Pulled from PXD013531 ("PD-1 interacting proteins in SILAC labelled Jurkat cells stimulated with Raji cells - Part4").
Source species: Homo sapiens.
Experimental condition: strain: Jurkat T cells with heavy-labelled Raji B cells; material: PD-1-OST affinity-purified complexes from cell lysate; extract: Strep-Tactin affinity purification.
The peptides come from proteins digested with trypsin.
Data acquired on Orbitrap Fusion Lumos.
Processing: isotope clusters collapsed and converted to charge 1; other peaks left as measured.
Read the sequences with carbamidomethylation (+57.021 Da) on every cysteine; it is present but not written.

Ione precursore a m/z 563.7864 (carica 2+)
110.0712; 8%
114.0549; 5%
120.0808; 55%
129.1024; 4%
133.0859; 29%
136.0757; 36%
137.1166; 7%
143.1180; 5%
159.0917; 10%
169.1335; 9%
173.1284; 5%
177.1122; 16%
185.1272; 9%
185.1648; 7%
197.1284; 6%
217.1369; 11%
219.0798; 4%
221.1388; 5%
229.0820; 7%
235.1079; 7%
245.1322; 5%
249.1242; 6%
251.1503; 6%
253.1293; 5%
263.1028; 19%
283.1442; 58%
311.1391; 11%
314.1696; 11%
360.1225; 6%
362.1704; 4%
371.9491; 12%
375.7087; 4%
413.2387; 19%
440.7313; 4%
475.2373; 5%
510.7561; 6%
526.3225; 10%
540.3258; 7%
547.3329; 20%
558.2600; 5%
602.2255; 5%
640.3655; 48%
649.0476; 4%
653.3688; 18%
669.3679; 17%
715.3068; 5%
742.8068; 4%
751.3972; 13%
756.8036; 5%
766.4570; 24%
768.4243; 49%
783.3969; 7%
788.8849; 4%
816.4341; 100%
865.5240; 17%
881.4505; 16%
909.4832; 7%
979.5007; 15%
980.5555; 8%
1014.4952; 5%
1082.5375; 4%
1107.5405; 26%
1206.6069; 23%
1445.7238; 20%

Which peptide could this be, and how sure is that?
FYFENALSK[+8.0142]
Confidence: 0.99
Close rivals: none in contention

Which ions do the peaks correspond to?
120.0808 [immonium F]; 136.0757 [immonium Y]; 137.1166 [y1-18]; 283.1442 [a2]; 311.1391 [b2]; 540.3258 [y5]; 669.3679 [y6]; 816.4341 [y7]; 979.5007 [y8]

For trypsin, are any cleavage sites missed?
The peptide contains none.

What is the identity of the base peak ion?
The annotation at m/z 816.4341 is y7, which stands for the last 7 residues (FENALSK), charge 1+.

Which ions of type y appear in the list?
y5, y6, y7 and y8.